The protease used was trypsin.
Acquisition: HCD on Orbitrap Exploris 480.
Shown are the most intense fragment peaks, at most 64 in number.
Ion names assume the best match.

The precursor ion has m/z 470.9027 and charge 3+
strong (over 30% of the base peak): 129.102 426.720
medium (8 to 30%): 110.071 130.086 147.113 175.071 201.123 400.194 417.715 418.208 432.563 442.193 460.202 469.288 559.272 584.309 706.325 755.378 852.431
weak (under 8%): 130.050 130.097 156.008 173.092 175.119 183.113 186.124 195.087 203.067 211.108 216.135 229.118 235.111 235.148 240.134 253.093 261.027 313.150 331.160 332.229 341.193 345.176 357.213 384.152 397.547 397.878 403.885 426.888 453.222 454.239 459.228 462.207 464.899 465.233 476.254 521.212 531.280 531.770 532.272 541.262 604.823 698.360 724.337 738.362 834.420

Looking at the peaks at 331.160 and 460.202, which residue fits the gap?
Between the peaks lies a gap of 129.042, matching glutamate (E), for which the residue mass is 129.043.

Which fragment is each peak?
{"147.113": "y1+ +K", "332.229": "y3+ +GK", "469.288": "y4+ +H", "235.148": "y4++", "584.309": "y5+ +D", "698.360": "y6+ +N", "755.378": "y7+ +G", "852.431": "y8+ +P", "426.720": "y8++", "476.254": "y9++ +V", "604.823": "y11++ +KE", "432.563": "y12+++ +S", "203.067": "b2+ +DS", "331.160": "b3+ +K", "460.202": "b4+ +E", "559.272": "b5+ +V", "129.102": "y1-H2O+", "130.086": "y1-NH3+", "834.420": "y8-H2O+", "417.715": "y8-H2O++", "418.208": "y8-NH3++", "531.770": "y10-H2O++", "313.150": "b3-H2O+", "442.193": "b4-H2O+", "541.262": "b5-H2O+", "175.071": "a2+", "531.280": "a5+", "464.899": "prec-H2O+++", "465.233": "prec-NH3+++", "186.124": "int. GK", "195.087": "int. HG", "201.123": "int. EV-CO", "211.108": "int. EV-H2O", "216.135": "int. SK", "229.118": "int. EV", "253.093": "int. DH", "345.176": "int. SKE", "357.213": "int. KEV", "384.152": "int. PGND", "521.212": "int. PGNDH", "110.071": "Imm-H"}

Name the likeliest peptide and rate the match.
DSKEVPGNDHGKK
Chance of being right: 99%